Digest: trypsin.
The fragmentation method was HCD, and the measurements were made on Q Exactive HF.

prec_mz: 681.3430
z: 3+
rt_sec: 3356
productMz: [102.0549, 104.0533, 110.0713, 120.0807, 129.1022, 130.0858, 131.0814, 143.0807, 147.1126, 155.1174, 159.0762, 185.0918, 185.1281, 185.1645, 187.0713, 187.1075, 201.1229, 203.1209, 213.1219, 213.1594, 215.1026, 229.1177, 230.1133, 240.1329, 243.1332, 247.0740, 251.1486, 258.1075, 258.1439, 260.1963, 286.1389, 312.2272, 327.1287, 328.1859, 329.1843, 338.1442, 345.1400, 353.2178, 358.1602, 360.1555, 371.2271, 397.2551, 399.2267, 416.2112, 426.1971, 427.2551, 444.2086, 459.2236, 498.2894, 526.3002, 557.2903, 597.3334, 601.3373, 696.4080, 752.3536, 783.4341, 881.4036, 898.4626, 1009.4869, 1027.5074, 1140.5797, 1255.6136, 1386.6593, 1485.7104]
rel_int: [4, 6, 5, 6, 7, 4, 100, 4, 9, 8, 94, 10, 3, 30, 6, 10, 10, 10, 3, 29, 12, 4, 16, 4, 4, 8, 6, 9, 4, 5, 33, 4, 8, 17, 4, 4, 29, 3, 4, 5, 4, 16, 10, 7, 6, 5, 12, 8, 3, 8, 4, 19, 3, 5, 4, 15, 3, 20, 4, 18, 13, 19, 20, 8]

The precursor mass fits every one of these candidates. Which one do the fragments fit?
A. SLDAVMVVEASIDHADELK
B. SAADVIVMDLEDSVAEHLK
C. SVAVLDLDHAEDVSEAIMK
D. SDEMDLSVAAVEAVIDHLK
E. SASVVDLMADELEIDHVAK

Candidate B. b and y ions matched in the spectrum: 4 for A, 18 for B, 3 for C, 3 for D and 2 for E.

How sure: 99%
Interpreted peaks: 131.08 -> a2; 159.08 -> b2; 286.14 -> internal ADV; 185.16 -> internal VI-CO; 213.16 -> internal VI; 345.14 -> b4; 1386.66 -> y12; 898.46 -> y8; 1255.61 -> y11; 597.33 -> y5; 1027.51 -> y9; 328.19 -> internal DVI; 397.26 -> y3; 230.11 -> b3; 783.43 -> y7; 1140.58 -> y10; 215.10 -> internal DV; 444.21 -> b5; 187.11 -> internal SV; 201.12 -> internal DL-CO; 258.11 -> internal AAD; 147.11 -> y1; 1485.71 -> y13; 247.07 -> internal MD; 526.30 -> y4; 327.13 -> b4-H2O; 459.22 -> internal IVMD; 416.21 -> a5; 129.10 -> y1-H2O; 426.20 -> b5-H2O; 187.07 -> internal AD; 104.05 -> immonium M; 251.15 -> internal HL; 427.26 -> internal DVIV; 696.41 -> y6; 260.20 -> y2; 360.16 -> internal MDL; 110.07 -> immonium H; 102.05 -> immonium E; 229.12 -> internal DL; 130.09 -> y1-NH3; 358.16 -> internal DLE; 258.14 -> internal SVA; 557.29 -> b6; 1009.49 -> y9-H2O; 240.13 -> internal SVA-H2O; 338.14 -> internal AEH; 143.08 -> internal AA; 243.13 -> internal LE; 312.23 -> internal VIV